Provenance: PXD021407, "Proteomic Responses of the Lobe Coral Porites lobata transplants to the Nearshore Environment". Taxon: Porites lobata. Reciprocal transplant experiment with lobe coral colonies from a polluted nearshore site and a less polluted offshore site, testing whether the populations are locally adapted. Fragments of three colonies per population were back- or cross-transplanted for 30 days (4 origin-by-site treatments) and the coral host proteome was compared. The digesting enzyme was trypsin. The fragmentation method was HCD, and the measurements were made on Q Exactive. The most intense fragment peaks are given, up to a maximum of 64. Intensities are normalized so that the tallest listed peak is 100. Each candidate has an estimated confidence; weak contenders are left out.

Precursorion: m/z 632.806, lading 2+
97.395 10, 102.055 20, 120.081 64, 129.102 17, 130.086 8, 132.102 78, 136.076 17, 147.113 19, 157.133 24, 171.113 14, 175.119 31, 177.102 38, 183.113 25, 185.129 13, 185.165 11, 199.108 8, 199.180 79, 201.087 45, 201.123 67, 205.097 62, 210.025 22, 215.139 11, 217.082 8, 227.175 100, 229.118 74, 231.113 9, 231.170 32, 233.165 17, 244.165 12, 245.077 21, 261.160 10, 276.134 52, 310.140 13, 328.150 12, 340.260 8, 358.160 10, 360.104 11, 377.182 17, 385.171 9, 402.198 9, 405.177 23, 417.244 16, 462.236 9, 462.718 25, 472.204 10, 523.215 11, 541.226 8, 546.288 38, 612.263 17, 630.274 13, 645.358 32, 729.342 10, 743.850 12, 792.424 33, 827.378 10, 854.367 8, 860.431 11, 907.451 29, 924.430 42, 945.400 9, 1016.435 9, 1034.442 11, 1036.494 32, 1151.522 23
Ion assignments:
102.055 → imm. E
120.081 → imm. F
175.119 → y1
201.123 → a2
229.118 → b2
358.160 → b3
360.104 → int(DED)
417.244 → y3
546.288 → y4
645.358 → y5
792.424 → y6
907.451 → y7
1036.494 → y8
1151.522 → y9
Sequences that fit:
1. LDEDFVELER | very strong
Modifications: none
Cleavages seen: 8 of 9
Source protein: Endophilin-A (PLOB_00000915, A0ABN8N5T3)
Stretches of unproven order: L8-E9